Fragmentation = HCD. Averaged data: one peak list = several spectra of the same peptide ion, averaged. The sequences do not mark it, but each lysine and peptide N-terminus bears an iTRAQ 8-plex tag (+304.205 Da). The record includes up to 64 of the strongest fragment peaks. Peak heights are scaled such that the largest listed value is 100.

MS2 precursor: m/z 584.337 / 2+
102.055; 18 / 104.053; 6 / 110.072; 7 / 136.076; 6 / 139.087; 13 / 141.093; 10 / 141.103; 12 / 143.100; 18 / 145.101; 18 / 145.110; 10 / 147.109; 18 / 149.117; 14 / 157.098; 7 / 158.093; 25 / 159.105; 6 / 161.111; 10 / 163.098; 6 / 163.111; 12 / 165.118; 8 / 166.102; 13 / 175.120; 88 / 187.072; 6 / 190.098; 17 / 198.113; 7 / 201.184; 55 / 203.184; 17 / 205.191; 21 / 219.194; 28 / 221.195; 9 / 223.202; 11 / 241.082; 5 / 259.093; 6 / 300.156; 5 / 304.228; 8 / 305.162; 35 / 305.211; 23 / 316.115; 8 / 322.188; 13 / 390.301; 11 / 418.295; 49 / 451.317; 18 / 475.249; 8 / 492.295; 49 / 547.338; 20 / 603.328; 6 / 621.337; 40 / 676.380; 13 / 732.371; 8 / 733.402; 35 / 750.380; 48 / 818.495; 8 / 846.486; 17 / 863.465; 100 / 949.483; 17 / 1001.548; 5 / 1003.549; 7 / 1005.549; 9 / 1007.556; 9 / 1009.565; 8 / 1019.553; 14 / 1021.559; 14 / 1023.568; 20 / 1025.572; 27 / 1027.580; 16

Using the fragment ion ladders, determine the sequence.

The precursor appears at m/z 584.337 with charge 2+; its neutral mass is 1166.659 Da.

y series, C-terminal residue first, counted from water plus a proton (19.018):
y1 175.120: +156.102 = R
y2 322.188: +147.068 = F
y4 492.295: +170.107 = a gap that fits A + V, or G + L/I (order open)
y5 621.337: +129.042 = E
y6 750.380: +129.043 = E
MH+ - last y ion: 417.29 = L/I with the terminal +304.21

b series, N-terminal residue first, counted from a proton (1.007):
b1 418.295: +417.288 = L/I with the terminal +304.21
b2 547.338: +129.043 = E
b3 676.380: +129.042 = E
b4 733.402: +57.022 = G
b5 846.486: +113.084 = L/I
Last b ion to MH+ minus water: 303.17 = a gap that fits F + R (order open)

With a calculated mass of 1166.660 Da, IEEGLFR is the matched peptide. The ladders do not distinguish L from I.

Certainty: high
Assignments: E immonium (102.055), y1-17 (158.093), y1 (175.120), int(EGL) (300.156), y2-17 (305.162), tag ion (305.211), int(EEG) (316.115), y2 (322.188), a1 (390.301), b1 (418.295), y4 (492.295), b2 (547.338), y5-18 (603.328), y5 (621.337), b3 (676.380), y6-18 (732.371), b4 (733.402), y6 (750.380), a5 (818.495), b5 (846.486)